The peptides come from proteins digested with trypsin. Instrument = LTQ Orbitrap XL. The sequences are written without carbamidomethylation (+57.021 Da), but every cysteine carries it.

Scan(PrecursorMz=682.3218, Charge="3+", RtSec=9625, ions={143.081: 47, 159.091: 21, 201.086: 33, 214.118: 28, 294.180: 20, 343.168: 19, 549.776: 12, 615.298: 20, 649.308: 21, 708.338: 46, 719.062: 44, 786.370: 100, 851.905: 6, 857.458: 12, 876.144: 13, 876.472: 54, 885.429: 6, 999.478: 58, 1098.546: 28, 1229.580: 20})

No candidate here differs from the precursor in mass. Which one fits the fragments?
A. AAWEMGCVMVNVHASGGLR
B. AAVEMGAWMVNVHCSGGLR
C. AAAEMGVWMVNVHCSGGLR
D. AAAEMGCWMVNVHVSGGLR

AAAEMGVWMVNVHCSGGLR, option C.

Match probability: 99%
Ion assignments:
b2+: 143.081
imm. W: 159.091
int. AE: 201.086
b3+: 214.118
y10++: 549.776
y11++: 615.298
y6+: 649.308
y12++: 708.338
y7+: 786.370
y15++: 851.905
y8+: 885.429
y9+: 999.478
y10+: 1098.546
y11+: 1229.580